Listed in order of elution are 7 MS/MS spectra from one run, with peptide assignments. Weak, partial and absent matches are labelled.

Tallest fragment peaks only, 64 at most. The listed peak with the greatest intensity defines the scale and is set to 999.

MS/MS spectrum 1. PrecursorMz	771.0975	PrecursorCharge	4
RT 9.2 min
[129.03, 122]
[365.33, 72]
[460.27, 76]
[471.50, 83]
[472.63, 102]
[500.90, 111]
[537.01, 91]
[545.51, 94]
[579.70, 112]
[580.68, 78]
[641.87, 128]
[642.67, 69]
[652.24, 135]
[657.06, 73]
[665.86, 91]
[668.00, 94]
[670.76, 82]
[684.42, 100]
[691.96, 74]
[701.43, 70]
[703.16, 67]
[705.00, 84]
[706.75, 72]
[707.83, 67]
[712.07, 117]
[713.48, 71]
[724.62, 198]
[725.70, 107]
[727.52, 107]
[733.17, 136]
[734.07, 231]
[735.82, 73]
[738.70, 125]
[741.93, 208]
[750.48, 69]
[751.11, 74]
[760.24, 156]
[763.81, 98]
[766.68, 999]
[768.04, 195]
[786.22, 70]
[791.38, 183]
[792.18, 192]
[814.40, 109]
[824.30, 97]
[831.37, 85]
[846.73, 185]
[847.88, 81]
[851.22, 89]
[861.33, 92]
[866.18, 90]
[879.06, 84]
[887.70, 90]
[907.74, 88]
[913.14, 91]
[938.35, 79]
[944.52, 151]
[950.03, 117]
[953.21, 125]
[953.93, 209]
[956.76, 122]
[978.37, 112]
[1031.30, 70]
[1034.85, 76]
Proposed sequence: QSKDEDKEESPVQPTTHNSSAGSN(+0.98)GHDAK
Posterior probability: 80%
Ions assigned:
- 365.33: y7++
- 786.22: y8+
- 944.52: y10+
- 1031.30: y11+
- 641.87: y13++
- 791.38: y16++
- 953.93: y19++
- 703.16: b6+
- 831.37: b7+
- 545.51: b9++
- 713.48: b19+++
- 129.03: y1-H2O+
- 814.40: b7-NH3+ or b23+++
- 766.68: prec-H2O++++

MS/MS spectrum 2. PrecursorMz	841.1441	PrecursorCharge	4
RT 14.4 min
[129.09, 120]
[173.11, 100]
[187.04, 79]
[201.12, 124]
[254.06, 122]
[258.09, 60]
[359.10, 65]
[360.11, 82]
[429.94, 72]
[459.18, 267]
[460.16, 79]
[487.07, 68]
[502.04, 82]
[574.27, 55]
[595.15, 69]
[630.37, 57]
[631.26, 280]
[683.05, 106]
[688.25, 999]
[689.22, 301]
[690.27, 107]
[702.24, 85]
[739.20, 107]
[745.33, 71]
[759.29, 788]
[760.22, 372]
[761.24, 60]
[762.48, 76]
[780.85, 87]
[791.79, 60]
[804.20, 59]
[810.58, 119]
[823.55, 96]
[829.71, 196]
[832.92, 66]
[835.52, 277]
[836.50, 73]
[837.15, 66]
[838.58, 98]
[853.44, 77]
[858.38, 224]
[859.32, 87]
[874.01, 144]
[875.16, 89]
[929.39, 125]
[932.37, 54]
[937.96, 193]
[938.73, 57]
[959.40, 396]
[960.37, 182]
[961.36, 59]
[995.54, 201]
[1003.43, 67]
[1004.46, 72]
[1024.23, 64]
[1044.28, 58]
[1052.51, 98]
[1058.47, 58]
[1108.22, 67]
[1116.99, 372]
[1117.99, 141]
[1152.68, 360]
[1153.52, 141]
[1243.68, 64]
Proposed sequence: KSASSTGANAGAGEDGKADAQN(+0.98)GGEAVTVAGGDVGGAR
Posterior probability: 98%
Ions assigned:
- 360.11: y4+
- 459.18: y5+
- 574.27: y6+
- 631.26: y7+
- 688.25: y8+
- 759.29: y9+
- 858.38: y10+
- 959.40: y11+
- 1058.47: y12+
- 804.20: b9+
- 932.37: b11+
- 1003.43: b12+
- 502.04: b12++
- 595.15: b14++
- 745.33: b17++
- 780.85: b18++
- 838.58: b19++
- 874.01: b20++
- 937.96: b21++
- 995.54: b22++
- 683.05: b23+++
- 1052.51: b24++
- 702.24: b24+++
- 1116.99: b25++
- 1152.68: b26++
- 835.52: b28+++ or y19-NH3++
- 929.39: b21-NH3++ or b21-H2O++
- 460.16: y5+ M+1
- 689.22: y8+ M+1
- 760.22: y9+ M+1
- 859.32: y10+ M+1
- 960.37: y11+ M+1

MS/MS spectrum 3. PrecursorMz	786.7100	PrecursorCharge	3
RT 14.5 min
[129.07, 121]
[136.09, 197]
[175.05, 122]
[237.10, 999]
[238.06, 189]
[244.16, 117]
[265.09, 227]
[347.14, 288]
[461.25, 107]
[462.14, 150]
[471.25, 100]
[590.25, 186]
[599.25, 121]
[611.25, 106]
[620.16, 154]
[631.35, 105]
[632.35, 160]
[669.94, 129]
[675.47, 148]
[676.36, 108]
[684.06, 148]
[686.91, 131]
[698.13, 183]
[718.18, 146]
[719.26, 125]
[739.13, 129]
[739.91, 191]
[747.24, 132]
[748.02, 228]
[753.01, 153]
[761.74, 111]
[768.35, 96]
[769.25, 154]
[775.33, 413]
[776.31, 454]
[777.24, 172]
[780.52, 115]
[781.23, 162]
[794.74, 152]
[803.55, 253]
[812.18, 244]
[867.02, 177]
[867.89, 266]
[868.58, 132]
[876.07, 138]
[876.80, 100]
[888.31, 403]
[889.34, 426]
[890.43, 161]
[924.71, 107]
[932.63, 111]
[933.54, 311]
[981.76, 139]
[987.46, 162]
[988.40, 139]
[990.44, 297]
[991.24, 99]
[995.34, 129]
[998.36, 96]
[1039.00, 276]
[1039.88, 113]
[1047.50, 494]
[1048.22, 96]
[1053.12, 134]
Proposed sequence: TYNNNQQQQNHVIGSGLN(+0.98)ATR
Posterior probability: 50%
Could also be: TYNNN(+0.98)QQQQNHVIGSGLNATR [15%]; TYNN(+0.98)NQQQQNHVIGSGLNATR [10%]; TYNNNQQQQN(+0.98)HVIGSGLNATR [10%]
The peaks do not settle the modification site.
Ions assigned, taking the likeliest candidate:
- 175.05: y1+
- 347.14: y3+
- 462.14: y4+
- 632.35: y6+
- 776.31: y8+
- 889.34: y9+
- 620.16: y12++
- 933.54: y17++
- 990.44: y18++
- 1047.50: y19++
- 265.09: b2+
- 590.25: b5-NH3+
- 718.18: b6-NH3+
- 237.10: a2+
- 136.09: imm Y
- 777.24: y8+ M+1
- 890.43: y9+ M+1

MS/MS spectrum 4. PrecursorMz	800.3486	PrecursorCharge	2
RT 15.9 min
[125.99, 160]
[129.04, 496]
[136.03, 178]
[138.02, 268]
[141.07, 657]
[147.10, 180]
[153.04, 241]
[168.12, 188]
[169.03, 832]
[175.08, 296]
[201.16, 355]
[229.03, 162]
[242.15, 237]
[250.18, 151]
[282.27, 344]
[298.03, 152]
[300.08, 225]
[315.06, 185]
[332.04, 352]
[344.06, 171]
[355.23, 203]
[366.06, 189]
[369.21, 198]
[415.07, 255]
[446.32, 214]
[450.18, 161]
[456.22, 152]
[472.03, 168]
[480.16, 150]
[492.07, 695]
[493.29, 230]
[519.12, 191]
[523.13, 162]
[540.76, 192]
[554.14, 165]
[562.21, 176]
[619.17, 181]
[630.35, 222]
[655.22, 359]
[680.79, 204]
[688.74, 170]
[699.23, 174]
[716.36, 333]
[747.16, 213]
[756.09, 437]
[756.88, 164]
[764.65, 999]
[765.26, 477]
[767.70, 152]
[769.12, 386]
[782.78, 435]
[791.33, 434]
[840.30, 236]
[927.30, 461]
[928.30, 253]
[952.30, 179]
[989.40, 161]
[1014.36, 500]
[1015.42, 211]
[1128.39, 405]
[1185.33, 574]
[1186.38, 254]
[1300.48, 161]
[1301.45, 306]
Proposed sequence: APMN(+0.98)GNSSANYGPYR
Posterior probability: 98%
Ions assigned:
- 175.08: y1+
- 492.07: y4+
- 655.22: y5+
- 769.12: y6+
- 840.30: y7+
- 927.30: y8+
- 1014.36: y9+
- 1128.39: y10+
- 1185.33: y11+
- 1300.48: y12+
- 716.36: y13++
- 764.65: y14++
- 169.03: b2+
- 300.08: b3+
- 415.07: b4+
- 472.03: b5+
- 141.07: a2+
- 791.33: prec-H2O++
- 136.03: imm Y
- 928.30: y8+ M+1
- 1015.42: y9+ M+1
- 1186.38: y11+ M+1

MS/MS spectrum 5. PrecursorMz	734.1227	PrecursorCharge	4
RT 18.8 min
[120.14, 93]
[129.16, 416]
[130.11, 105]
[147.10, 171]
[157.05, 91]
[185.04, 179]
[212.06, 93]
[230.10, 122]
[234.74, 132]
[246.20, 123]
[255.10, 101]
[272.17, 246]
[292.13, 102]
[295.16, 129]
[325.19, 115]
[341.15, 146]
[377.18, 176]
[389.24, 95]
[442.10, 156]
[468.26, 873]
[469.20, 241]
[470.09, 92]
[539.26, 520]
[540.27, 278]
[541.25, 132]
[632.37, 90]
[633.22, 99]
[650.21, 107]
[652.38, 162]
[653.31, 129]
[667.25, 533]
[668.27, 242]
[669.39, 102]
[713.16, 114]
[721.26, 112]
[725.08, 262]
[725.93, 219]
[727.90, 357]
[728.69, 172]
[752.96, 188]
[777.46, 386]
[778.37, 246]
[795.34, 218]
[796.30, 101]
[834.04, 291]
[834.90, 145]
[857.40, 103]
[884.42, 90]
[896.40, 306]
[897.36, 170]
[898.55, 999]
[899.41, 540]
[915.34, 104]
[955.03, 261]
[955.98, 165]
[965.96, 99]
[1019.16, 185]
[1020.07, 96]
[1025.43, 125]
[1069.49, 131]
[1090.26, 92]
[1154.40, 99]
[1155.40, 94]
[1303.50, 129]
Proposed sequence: KYPQSEPETEHQVIEIQTQ(+0.98)QAPVPR
Posterior probability: 25%
Could also be: KYPQSEPETEHQVIEIQ(+0.98)TQQAPVPR [25%]; KYPQSEPETEHQVIEIQTQQAPVPR via the M+1 peak [25%]; KYPQSEPETEHQVIEIQTQQ(+0.98)APVPR [20%]
Ions assigned, taking the likeliest candidate:
- 272.17: y2+
- 468.26: y4+
- 234.74: y4++
- 539.26: y5+
- 667.25: y6+
- 1025.43: y9+
- 292.13: b2+
- 389.24: b3+
- 727.90: b12++
- 834.04: b14++
- 898.55: b15++
- 955.03: b16++
- 1019.16: b17++
- 1069.49: b18++
- 157.05: y1-H2O+
- 255.10: y2-NH3+
- 777.46: b13++ or y20+++
- 469.20: y4+ M+1
- 668.27: y6+ M+1

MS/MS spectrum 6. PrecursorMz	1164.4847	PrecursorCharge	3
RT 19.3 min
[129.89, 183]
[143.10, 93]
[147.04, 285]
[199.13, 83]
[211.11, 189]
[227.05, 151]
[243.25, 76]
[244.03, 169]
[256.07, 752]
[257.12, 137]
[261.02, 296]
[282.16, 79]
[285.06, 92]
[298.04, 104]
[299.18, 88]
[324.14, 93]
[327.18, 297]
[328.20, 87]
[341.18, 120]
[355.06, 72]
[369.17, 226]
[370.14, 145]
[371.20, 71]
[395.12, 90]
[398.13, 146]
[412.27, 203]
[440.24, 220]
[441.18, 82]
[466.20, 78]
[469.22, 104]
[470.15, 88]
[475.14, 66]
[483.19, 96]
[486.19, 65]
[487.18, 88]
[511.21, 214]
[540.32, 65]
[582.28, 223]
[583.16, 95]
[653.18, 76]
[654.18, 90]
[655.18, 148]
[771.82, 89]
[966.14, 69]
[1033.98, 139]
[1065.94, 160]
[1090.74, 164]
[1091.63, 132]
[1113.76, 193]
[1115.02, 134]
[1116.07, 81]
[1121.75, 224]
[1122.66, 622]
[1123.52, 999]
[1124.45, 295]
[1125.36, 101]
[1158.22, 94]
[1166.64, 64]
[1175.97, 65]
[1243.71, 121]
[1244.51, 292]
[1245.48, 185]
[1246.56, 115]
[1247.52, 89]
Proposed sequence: AALLAAAAQQQHQQLEEQHDDDDGDGDDDENQ via the M+1 peak
Posterior probability: 40%
Could also be: AALLAAAAQQQ(+0.98)HQQLEEQHDDDDGDGDDDENQ [10%]; AALLAAAAQQ(+0.98)QHQQLEEQHDDDDGDGDDDENQ [10%]; AALLAAAAQ(+0.98)QQHQQLEEQHDDDDGDGDDDENQ [10%]
Ions assigned, taking the likeliest candidate:
- 147.04: y1+
- 261.02: y2+
- 143.10: b2+
- 256.07: b3+
- 369.17: b4+
- 440.24: b5+
- 511.21: b6+
- 582.28: b7+
- 653.18: b8+
- 1033.98: b19++
- 244.03: y2-NH3+
- 341.18: a4+
- 412.27: a5+
- 1158.22: prec-H2O+++
- 441.18: b5+ M+1
- 583.16: b7+ M+1

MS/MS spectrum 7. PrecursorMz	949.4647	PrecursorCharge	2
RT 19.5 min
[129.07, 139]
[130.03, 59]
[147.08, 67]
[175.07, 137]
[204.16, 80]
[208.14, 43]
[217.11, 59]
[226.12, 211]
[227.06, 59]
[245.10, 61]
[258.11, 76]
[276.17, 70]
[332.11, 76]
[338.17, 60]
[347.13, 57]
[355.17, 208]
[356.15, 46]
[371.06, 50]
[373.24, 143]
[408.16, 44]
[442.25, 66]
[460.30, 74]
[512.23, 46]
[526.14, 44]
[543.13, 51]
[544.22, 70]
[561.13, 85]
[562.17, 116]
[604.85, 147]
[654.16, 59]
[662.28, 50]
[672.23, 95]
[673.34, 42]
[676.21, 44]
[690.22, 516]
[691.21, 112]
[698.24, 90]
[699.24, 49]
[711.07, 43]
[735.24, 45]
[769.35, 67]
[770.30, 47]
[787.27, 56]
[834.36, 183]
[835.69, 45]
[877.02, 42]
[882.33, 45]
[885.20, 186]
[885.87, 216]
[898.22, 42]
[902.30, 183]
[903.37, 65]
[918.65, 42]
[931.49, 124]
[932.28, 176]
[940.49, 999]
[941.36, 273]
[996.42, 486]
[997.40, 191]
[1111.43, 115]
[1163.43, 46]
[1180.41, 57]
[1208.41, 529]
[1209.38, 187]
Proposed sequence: KPFSTEPN(+0.98)NLASVSSYR
Posterior probability: 90%
Could also be: KPFSTEPNN(+0.98)LASVSSYR [10%]
The peaks do not settle the modification site.
Ions assigned, taking the likeliest candidate:
- 175.07: y1+
- 338.17: y2+
- 512.23: y4+
- 698.24: y6+
- 882.33: y8+
- 996.42: y9+
- 1111.43: y10+
- 1208.41: y11+
- 604.85: y11++
- 885.87: y16++
- 226.12: b2+
- 373.24: b3+
- 460.30: b4+
- 561.13: b5+
- 690.22: b6+
- 787.27: b7+
- 902.30: b8+
- 408.16: y3-NH3+
- 208.14: b2-H2O+
- 355.17: b3-H2O+
- 543.13: b5-H2O+
- 544.22: b5-NH3+
- 672.23: b6-H2O+
- 662.28: a6+
- 940.49: prec-H2O++
- 691.21: b6+ M+1
- 699.24: y6+ M+1
- 903.37: b8+ M+1
- 997.40: y9+ M+1
- 1209.38: y11+ M+1

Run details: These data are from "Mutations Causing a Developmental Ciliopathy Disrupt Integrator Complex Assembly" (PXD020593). Species in the dataset: Drosophila melanogaster and Homo sapiens. Sample conditions: strain: S2. The proteins underwent trypsin digestion. Analysis was carried out on Orbitrap Fusion. The fragment scans are low resolution (about ±0.5 m/z).